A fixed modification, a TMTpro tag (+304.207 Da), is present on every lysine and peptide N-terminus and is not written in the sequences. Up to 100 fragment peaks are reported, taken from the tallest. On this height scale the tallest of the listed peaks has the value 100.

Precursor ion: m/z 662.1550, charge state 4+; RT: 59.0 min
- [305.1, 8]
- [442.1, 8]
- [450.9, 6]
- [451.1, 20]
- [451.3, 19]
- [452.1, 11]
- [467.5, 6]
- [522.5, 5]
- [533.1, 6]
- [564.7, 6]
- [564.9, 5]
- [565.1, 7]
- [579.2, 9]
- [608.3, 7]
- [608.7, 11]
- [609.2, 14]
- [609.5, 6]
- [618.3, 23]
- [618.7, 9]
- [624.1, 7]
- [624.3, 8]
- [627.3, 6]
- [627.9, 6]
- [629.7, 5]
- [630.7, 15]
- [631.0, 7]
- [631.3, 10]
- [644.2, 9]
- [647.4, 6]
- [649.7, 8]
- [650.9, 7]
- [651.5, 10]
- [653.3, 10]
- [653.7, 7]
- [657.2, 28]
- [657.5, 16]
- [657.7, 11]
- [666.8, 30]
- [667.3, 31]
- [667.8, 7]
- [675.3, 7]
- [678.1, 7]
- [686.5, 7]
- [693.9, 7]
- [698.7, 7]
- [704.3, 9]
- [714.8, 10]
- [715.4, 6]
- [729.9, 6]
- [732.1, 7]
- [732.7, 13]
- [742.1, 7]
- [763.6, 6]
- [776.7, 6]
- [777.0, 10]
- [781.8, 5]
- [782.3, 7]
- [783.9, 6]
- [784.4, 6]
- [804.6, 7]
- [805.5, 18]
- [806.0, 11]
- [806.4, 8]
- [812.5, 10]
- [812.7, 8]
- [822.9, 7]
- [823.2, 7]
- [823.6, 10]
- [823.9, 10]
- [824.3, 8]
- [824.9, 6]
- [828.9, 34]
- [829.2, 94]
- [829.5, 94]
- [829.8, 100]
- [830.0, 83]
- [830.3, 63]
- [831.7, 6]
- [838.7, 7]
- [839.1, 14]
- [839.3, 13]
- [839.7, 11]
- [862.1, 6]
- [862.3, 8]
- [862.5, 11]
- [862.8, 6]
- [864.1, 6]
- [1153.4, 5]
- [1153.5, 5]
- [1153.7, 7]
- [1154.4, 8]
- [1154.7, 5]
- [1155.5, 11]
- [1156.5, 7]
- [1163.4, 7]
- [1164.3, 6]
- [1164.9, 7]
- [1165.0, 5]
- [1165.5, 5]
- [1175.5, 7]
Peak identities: no ion series assigned
Likeliest peptide: not identified
Neutral mass: 2644.591 Da

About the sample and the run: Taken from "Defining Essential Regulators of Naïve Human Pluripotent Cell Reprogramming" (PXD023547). Source organism: Homo sapiens. Digestion: trypsin. Acquisition details: instrument Orbitrap Fusion Lumos, fragmentation CID. Fragments were measured at unit resolution, so match them within 0.5 m/z.